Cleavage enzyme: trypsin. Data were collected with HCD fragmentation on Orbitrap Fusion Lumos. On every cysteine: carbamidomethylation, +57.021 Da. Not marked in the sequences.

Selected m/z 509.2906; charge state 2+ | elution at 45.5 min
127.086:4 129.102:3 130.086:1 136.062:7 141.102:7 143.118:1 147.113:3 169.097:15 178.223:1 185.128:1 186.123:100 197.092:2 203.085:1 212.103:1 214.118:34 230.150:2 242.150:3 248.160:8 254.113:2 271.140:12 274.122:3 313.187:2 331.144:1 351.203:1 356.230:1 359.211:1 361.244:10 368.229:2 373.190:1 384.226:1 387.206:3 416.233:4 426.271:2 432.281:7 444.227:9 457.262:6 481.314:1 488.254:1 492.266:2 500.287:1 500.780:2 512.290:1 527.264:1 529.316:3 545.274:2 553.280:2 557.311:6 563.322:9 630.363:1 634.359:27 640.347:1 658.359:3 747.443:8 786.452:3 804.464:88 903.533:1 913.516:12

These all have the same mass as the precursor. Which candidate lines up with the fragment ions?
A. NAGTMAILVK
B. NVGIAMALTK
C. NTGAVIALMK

B
Matching the b and y ions to the spectrum gives 2 for A, 12 for B and 2 for C.

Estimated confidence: near certain, 99%
Annotation:
129.102  y1-H2O
130.086  y1-NH3
147.113  y1
185.128  internal-IA
186.123  a2
197.092  b2-NH3
203.085  internal-AM
214.118  b2
230.150  y2-H2O
242.150  internal-GIA
248.160  y2
254.113  b3-NH3
271.140  b3
274.122  internal-AMA
356.230  a4
361.244  y3
373.190  internal-GIAM
384.226  b4
387.206  internal-IAMA
432.281  y4
500.287  parent-H2O++
500.780  parent-NH3++
563.322  y5
634.359  y6
747.443  y7
786.452  y8-H2O
804.464  y8
903.533  y9